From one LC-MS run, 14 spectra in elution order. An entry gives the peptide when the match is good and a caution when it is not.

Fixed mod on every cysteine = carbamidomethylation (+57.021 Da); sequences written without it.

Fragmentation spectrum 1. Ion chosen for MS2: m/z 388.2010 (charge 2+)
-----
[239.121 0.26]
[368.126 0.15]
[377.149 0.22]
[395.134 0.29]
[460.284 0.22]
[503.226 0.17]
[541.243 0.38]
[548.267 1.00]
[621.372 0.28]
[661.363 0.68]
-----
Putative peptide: NLSNEAK
Assignment confidence: moderate
Could also be: nothing close
Identified fragments:
-----
[239.121 0.26] ?
[368.126 0.15] ?
[377.149 0.22] ?
[395.134 0.29] ?
[460.284 0.22] ?
[503.226 0.17] ?
[541.243 0.38] ?
[548.267 1.00] y5
[621.372 0.28] ?
[661.363 0.68] y6
-----

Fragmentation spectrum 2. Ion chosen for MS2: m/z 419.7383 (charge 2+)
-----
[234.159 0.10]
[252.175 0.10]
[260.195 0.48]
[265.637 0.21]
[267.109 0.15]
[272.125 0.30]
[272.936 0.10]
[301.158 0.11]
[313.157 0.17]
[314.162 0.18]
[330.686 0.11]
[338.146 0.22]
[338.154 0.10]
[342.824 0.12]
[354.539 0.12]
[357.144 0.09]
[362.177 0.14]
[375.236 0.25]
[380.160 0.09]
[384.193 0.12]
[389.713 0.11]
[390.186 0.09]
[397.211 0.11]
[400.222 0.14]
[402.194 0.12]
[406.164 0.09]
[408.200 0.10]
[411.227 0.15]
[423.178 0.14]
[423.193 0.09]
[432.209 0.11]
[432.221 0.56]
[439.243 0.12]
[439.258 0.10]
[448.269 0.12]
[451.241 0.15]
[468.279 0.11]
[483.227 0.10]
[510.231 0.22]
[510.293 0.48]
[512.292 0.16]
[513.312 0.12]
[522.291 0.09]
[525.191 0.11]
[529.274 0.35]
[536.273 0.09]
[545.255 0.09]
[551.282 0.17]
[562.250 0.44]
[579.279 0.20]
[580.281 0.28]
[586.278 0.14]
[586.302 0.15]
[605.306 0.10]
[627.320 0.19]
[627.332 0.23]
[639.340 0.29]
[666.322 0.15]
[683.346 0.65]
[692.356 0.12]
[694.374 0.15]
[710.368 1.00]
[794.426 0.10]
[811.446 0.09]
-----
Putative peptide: unidentified

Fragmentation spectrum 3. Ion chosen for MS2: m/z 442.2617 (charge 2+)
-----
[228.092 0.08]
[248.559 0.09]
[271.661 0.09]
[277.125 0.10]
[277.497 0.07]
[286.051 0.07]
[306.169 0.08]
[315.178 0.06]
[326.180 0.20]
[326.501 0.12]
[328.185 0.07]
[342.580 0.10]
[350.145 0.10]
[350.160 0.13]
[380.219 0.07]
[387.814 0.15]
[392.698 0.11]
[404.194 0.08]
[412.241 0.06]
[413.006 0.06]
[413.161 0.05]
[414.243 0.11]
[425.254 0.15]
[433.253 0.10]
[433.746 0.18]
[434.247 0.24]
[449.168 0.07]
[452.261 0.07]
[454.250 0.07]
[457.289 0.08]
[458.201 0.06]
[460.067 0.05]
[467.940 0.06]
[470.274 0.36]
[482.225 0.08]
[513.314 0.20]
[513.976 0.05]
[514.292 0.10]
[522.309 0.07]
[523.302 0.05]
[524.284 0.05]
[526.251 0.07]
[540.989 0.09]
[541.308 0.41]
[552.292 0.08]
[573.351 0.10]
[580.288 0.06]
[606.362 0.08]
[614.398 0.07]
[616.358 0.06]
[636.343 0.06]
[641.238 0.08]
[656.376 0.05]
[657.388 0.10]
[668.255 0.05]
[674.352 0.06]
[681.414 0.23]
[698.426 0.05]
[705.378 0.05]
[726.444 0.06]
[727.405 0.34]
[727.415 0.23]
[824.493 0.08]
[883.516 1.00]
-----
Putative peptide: no reliable match

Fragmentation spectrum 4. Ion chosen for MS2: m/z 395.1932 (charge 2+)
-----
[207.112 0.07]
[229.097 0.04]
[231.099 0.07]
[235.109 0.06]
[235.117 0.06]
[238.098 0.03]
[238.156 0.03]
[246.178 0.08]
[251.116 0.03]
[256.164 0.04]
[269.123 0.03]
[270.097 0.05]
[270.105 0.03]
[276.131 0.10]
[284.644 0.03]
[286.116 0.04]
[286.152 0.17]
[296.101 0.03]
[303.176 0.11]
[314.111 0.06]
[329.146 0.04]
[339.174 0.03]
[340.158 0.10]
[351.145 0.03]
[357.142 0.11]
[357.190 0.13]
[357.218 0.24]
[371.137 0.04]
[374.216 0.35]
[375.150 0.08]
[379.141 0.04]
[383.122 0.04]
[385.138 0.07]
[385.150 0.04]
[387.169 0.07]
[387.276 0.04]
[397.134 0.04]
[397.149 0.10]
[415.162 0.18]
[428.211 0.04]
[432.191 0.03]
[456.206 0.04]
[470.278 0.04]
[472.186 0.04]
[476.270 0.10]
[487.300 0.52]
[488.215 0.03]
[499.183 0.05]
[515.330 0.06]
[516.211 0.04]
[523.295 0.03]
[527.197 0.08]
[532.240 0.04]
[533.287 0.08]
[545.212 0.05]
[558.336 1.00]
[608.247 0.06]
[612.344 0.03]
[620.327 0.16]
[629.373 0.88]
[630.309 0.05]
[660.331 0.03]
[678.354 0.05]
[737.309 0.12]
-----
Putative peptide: not identified

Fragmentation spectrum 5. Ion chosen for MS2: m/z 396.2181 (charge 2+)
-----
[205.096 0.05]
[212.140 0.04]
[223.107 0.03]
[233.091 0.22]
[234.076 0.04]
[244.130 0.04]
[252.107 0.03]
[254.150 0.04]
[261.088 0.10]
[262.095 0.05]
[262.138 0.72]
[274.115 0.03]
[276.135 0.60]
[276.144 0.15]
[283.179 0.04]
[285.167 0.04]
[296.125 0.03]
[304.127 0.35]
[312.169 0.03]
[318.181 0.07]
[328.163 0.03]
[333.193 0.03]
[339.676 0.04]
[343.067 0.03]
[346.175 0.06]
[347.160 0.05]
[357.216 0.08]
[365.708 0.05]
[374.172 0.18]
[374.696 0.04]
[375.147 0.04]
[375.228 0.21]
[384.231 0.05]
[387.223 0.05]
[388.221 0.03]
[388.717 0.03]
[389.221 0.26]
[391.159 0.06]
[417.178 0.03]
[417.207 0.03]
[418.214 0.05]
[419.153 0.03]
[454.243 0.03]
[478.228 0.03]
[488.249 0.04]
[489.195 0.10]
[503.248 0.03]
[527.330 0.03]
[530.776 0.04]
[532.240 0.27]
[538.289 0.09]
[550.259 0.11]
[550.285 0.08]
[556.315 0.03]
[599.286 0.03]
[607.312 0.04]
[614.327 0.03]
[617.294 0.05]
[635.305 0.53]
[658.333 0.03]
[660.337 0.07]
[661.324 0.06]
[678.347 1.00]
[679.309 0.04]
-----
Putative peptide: unknown

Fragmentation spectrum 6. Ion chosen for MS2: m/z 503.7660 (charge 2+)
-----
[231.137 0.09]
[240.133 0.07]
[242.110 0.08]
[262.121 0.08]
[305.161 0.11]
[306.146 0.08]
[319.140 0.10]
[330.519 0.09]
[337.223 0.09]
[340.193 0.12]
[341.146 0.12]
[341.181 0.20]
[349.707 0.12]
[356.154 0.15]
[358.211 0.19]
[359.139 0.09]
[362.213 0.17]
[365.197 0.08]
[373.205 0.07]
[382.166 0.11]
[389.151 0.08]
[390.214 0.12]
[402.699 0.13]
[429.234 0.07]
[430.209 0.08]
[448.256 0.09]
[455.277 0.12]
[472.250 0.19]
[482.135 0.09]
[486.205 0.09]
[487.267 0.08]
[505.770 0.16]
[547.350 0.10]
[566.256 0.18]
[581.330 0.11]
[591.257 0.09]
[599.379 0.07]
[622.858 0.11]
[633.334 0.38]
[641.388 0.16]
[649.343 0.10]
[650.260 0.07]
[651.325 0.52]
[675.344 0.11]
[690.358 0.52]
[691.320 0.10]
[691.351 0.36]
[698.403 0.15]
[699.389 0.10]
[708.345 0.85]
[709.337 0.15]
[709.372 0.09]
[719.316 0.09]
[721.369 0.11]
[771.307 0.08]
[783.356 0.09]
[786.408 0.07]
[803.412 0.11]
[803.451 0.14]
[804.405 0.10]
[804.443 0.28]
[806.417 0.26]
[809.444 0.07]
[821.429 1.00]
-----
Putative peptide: not identified

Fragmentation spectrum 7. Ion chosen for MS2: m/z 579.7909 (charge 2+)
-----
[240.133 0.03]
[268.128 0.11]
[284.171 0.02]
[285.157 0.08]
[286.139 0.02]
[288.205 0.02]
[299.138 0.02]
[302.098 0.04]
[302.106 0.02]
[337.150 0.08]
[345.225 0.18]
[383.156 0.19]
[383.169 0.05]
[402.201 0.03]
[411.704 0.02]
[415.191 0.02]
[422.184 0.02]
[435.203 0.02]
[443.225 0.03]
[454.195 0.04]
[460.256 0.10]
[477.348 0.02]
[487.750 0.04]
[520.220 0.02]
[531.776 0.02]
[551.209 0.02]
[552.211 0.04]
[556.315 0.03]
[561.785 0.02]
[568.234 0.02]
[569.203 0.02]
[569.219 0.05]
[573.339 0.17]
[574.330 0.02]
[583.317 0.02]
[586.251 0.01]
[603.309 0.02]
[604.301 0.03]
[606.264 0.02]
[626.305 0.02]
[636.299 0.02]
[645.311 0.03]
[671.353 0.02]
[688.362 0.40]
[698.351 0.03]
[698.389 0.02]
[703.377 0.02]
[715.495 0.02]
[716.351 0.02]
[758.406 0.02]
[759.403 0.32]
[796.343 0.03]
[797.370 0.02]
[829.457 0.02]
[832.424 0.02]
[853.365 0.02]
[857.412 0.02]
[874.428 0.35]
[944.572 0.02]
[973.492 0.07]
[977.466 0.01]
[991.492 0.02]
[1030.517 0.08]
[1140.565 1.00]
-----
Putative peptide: unidentified

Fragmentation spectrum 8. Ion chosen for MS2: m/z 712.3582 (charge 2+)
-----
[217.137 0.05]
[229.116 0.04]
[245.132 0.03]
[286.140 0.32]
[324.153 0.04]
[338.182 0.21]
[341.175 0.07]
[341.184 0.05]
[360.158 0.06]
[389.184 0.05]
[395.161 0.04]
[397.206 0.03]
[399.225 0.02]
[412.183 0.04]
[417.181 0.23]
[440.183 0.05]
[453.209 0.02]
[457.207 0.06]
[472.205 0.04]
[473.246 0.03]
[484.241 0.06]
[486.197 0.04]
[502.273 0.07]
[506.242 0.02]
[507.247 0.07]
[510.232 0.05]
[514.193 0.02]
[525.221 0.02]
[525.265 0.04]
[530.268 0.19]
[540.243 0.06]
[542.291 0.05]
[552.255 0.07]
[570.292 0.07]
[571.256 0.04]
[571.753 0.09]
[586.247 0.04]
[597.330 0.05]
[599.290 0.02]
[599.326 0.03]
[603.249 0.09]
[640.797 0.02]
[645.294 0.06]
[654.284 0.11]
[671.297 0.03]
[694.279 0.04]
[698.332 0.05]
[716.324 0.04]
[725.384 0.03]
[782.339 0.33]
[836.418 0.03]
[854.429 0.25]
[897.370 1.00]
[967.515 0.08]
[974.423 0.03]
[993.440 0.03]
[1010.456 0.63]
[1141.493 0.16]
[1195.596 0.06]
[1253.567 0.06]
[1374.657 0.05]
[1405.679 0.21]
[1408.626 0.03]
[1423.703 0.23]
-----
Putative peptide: no confident match

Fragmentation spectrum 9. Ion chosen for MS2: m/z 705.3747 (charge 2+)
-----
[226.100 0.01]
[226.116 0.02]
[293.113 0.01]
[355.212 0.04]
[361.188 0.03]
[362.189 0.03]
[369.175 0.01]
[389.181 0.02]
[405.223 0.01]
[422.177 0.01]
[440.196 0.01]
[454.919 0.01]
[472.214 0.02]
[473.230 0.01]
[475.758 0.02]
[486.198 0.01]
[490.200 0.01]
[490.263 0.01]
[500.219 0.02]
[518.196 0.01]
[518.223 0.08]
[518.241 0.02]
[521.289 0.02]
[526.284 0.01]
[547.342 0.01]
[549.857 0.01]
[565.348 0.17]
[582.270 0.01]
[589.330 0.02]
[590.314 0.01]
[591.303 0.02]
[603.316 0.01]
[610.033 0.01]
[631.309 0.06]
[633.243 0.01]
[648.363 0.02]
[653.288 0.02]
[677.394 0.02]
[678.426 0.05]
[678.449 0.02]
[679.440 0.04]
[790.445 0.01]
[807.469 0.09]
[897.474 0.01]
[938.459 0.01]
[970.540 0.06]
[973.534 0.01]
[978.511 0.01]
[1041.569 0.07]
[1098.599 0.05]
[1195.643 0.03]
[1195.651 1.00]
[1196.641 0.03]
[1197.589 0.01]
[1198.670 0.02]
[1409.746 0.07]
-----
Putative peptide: no peptide assigned

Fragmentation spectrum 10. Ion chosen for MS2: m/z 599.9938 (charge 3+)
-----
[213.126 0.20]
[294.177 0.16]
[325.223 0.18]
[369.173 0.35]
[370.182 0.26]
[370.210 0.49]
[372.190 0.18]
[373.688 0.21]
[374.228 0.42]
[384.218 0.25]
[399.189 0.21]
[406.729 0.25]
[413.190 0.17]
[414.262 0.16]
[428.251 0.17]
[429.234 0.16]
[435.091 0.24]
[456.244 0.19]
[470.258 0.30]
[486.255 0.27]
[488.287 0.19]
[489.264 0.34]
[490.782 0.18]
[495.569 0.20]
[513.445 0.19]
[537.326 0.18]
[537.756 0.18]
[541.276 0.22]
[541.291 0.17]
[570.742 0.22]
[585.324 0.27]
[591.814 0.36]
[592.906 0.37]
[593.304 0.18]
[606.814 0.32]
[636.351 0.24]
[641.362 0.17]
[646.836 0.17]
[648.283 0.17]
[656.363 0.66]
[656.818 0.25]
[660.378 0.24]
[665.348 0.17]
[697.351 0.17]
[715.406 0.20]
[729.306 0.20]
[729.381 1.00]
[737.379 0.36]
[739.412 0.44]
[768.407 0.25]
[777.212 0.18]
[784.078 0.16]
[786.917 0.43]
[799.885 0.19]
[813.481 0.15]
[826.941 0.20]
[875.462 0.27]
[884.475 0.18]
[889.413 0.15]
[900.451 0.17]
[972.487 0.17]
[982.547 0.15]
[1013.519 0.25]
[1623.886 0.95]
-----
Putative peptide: unidentified

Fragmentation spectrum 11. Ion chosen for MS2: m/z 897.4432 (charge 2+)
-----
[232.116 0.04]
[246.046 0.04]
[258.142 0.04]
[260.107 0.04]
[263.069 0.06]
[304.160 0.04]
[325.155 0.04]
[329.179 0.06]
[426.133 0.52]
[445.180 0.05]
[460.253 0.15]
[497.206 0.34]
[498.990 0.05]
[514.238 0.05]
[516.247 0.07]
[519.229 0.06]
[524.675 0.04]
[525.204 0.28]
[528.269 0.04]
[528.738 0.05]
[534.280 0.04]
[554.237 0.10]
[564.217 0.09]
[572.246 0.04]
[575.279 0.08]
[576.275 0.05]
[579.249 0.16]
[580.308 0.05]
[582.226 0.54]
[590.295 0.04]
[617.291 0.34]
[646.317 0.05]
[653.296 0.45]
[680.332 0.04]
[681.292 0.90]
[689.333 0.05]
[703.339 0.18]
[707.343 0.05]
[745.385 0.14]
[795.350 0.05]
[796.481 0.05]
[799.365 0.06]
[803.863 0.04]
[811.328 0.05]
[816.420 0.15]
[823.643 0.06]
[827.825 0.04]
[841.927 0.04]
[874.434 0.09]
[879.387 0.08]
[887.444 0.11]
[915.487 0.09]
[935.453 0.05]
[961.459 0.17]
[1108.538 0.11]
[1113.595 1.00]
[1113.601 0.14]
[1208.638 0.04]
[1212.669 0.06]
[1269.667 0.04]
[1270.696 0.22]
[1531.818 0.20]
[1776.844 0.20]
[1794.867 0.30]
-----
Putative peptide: DGFVNGLRVETTDNTR
Assignment confidence: low
Could also be: nothing close
Identified fragments:
-----
[232.116 0.04] ?
[246.046 0.04] ?
[258.142 0.04] ?
[260.107 0.04] ?
[263.069 0.06] ?
[304.160 0.04] ?
[325.155 0.04] ?
[329.179 0.06] ?
[426.133 0.52] ?
[445.180 0.05] ?
[460.253 0.15] ?
[497.206 0.34] ?
[498.990 0.05] ?
[514.238 0.05] ?
[516.247 0.07] ?
[519.229 0.06] ?
[524.675 0.04] ?
[525.204 0.28] ?
[528.269 0.04] ?
[528.738 0.05] ?
[534.280 0.04] ?
[554.237 0.10] ?
[564.217 0.09] ?
[572.246 0.04] b6-H2O
[575.279 0.08] ?
[576.275 0.05] ?
[579.249 0.16] ?
[580.308 0.05] ?
[582.226 0.54] ?
[590.295 0.04] ?
[617.291 0.34] ?
[646.317 0.05] ?
[653.296 0.45] ?
[680.332 0.04] ?
[681.292 0.90] ?
[689.333 0.05] y6-H2O
[703.339 0.18] b7
[707.343 0.05] y6
[745.385 0.14] ?
[795.350 0.05] ?
[796.481 0.05] ?
[799.365 0.06] ?
[803.863 0.04] ?
[811.328 0.05] ?
[816.420 0.15] ?
[823.643 0.06] ?
[827.825 0.04] ?
[841.927 0.04] ?
[874.434 0.09] ?
[879.387 0.08] ?
[887.444 0.11] ?
[915.487 0.09] ?
[935.453 0.05] y8
[961.459 0.17] ?
[1108.538 0.11] ?
[1113.595 1.00] ?
[1113.601 0.14] ?
[1208.638 0.04] ?
[1212.669 0.06] ?
[1269.667 0.04] ?
[1270.696 0.22] ?
[1531.818 0.20] ?
[1776.844 0.20] ?
[1794.867 0.30] ?
-----
Apparently also in the isolation window: DM(ox)YVGVPTVIGANGVER/2 at m/z 896.95, with 263.069 b2, 304.160 y2, 426.133 b3, 460.253 y4, 525.204 b4, 582.226 b5, 681.292 b6, 879.387 b8

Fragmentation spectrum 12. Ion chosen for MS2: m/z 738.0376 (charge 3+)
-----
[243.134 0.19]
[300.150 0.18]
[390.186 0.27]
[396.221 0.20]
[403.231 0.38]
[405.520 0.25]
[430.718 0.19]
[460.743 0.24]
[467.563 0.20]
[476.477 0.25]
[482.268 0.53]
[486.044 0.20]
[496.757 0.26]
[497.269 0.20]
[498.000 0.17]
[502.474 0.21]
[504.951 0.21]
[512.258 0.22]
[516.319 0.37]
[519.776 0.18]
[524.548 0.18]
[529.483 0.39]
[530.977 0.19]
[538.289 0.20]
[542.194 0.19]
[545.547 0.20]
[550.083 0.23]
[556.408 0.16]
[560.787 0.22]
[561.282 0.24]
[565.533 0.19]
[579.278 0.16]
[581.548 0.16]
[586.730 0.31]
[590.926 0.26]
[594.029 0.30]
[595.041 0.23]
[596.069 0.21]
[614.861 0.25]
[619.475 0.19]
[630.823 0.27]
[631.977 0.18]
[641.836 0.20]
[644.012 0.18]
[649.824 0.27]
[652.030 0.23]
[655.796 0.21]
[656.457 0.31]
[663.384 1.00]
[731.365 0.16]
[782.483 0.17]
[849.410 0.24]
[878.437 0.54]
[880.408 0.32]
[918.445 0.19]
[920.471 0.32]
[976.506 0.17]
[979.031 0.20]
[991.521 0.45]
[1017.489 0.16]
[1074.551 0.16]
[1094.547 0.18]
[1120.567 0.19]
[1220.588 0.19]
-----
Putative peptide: no peptide assigned
Seems to contain ions of: LGEHNIDVLEGNEQFINAAK/3 at m/z 737.71, with 403.231 y4, 663.384 y6, 878.437 b8, 991.521 b9, 1120.567 b10, 1220.588 y11

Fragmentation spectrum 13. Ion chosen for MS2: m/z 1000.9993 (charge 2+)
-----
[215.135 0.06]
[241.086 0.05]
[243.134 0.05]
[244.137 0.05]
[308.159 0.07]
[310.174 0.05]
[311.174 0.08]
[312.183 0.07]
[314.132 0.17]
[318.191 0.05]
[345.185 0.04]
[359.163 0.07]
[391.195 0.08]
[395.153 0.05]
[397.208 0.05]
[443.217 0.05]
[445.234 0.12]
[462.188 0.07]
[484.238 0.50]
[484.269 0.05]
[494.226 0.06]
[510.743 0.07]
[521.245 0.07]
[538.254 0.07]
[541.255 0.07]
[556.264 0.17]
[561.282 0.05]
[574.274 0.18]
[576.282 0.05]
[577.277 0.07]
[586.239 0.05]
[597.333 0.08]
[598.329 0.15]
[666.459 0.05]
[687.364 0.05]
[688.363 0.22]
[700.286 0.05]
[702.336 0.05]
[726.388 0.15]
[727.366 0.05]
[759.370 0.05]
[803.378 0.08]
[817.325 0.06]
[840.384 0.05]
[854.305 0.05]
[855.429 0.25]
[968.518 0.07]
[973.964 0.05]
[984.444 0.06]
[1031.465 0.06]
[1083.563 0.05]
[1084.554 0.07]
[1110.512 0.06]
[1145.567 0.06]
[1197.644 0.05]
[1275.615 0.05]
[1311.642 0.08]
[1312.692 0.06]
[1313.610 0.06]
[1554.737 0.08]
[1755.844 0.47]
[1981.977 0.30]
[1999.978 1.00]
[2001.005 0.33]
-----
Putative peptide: unassigned

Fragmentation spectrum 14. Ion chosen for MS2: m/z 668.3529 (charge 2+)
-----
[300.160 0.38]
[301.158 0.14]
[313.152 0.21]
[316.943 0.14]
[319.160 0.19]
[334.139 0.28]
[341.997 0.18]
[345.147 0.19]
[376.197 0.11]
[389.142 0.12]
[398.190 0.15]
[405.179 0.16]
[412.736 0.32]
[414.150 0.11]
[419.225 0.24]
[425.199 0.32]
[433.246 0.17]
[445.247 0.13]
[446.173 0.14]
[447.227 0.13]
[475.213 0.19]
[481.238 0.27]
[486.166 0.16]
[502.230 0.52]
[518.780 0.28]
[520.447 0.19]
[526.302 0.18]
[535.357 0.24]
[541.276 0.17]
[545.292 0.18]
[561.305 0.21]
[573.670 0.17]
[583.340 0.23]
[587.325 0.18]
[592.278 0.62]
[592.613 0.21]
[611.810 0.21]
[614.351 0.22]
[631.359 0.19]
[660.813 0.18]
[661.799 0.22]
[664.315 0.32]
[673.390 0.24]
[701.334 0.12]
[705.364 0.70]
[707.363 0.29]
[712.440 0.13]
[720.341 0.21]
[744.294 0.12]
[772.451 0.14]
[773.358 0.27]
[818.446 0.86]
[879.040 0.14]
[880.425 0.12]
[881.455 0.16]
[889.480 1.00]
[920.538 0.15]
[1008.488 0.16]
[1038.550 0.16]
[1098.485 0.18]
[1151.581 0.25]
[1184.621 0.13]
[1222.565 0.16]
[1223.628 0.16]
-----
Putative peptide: unidentified

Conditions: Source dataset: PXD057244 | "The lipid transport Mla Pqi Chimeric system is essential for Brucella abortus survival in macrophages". Origin (species): Brucella abortus. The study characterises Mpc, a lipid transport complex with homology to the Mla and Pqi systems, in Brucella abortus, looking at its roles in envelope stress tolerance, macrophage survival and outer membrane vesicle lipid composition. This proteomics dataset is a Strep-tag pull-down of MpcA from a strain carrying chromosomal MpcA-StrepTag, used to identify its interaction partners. The sample: material: cell lysate; extract: Strep-tag affinity pull-down of MpcA (MagStrep XT beads). The protease here was trypsin. The peptides were measured on timsTOF Pro.